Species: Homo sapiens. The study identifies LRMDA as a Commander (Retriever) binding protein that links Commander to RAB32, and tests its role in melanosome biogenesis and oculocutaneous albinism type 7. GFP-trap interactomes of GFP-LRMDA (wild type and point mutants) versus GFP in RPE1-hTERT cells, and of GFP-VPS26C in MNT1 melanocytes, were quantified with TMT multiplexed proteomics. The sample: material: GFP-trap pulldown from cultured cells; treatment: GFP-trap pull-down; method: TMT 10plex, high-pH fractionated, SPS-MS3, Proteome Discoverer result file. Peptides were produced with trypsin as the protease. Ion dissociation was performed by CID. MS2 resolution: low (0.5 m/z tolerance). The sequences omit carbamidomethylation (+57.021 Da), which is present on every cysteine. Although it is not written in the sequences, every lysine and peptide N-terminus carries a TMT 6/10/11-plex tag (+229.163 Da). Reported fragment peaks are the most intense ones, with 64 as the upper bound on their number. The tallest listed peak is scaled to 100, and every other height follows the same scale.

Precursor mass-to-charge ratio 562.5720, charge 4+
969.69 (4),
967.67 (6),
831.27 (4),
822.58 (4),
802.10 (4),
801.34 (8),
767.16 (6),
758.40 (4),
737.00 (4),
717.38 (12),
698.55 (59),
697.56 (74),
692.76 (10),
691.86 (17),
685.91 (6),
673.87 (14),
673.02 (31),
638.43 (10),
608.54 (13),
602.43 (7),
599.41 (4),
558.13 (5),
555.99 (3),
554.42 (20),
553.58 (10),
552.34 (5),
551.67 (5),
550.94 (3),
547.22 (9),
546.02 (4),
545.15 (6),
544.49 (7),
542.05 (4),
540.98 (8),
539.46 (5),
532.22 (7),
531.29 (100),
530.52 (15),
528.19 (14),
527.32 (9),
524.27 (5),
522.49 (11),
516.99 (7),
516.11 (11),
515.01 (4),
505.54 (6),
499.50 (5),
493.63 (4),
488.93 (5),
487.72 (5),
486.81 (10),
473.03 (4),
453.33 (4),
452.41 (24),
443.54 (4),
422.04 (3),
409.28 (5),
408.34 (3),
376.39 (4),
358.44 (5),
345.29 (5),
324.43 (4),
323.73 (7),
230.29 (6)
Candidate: KQQEATAEQENKR - 99%
Modifications: only the fixed ones
Explained intensity: 32%
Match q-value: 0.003
Precursor neutral mass: 2246.259 Da
Stretches of unproven order: Q2-E4, E10-K12
Peak assignments:
969.69 (4) <?>,
967.67 (6) <?>,
831.27 (4) <?>,
822.58 (4) <?>,
802.10 (4) <?>,
801.34 (8) <?>,
767.16 (6) <?>,
758.40 (4) <?>,
737.00 (4) <b9^2>,
717.38 (12) <?>,
698.55 (59) <?>,
697.56 (74) <b2-H2O>,
692.76 (10) <?>,
691.86 (17) <b12^3>,
685.91 (6) <?>,
673.87 (14) <?>,
673.02 (31) <b8^2>,
638.43 (10) <y9^2>,
608.54 (13) <b7^2>,
602.43 (7) <?>,
599.41 (4) <?>,
558.13 (5) <?>,
555.99 (3) <?>,
554.42 (20) <y12^3>,
553.58 (10) <?>,
552.34 (5) <y7^2>,
551.67 (5) <?>,
550.94 (3) <?>,
547.22 (9) <?>,
546.02 (4) <?>,
545.15 (6) <?>,
544.49 (7) <?>,
542.05 (4) <?>,
540.98 (8) <?>,
539.46 (5) <?>,
532.22 (7) <?>,
531.29 (100) <?>,
530.52 (15) <?>,
528.19 (14) <?>,
527.32 (9) <?>,
524.27 (5) <?>,
522.49 (11) <b5^2>,
516.99 (7) <?>,
516.11 (11) <?>,
515.01 (4) <?>,
505.54 (6) <?>,
499.50 (5) <?>,
493.63 (4) <?>,
488.93 (5) <?>,
487.72 (5) <?>,
486.81 (10) <b4^2>,
473.03 (4) <?>,
453.33 (4) <?>,
452.41 (24) <y5^2>,
443.54 (4) <?>,
422.04 (3) <?>,
409.28 (5) <?>,
408.34 (3) <?>,
376.39 (4) <?>,
358.44 (5) <?>,
345.29 (5) <?>,
324.43 (4) <?>,
323.73 (7) <?>,
230.29 (6) <?>